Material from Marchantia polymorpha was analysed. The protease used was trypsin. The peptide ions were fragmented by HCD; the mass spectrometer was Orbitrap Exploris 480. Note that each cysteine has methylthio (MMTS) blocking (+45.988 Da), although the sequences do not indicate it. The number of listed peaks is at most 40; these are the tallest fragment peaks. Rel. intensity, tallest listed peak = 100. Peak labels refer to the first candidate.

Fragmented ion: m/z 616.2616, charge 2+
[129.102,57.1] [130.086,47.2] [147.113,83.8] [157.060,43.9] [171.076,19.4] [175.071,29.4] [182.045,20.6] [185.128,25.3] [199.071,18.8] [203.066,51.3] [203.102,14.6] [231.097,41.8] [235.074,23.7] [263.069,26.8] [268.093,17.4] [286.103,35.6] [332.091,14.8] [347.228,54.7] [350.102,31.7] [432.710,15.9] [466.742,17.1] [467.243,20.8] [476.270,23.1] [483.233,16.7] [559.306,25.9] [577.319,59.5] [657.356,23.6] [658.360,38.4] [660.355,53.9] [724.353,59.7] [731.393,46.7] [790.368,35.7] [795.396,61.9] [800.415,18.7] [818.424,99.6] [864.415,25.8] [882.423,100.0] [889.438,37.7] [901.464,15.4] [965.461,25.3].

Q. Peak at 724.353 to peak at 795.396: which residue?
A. The residue matching the gap of 71.043 is alanine (A), residue mass 71.037.

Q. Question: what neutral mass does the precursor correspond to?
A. In daltons, 1230.509, from (m/z − 1.00728) × 2.

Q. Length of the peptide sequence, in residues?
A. 11 residues long.

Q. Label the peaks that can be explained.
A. 147.113 is y1 +K; 347.228 is y3 +SL; 476.270 is y4 +E; 577.319 is y5 +T; 724.353 is y6 +M[Oxidation]; 795.396 is y7 +A; 882.423 is y8 +S; 203.066 is b2 +SD; 350.102 is b3 +M[Oxidation]; 129.102 is y1-18; 130.086 is y1-17; 559.306 is y5-18; 660.355 is y6-64; 731.393 is y7-64; 818.424 is y8-64; 864.415 is y8-18; 432.710 is y8-18^2; 965.461 is y9-64; 286.103 is b3-64; 332.091 is b3-18; 175.071 is a2; 203.102 is internal-TE-28; 231.097 is internal-TE; 235.074 is internal-M[Oxidation]S; 263.069 is internal-DM[Oxidation]

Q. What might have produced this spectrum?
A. SDM[Oxidation]SAM[Oxidation]TESLK
Probability correct: 0.99

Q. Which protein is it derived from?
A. KRR-R motif-containing protein 1 (AXG93_4689s1300, A0A176WM02), residues 352 to 362.

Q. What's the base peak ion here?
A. The signal at m/z 882.423 corresponds to y8, namely the last 8 residues (SAMTESLK), charge 1+.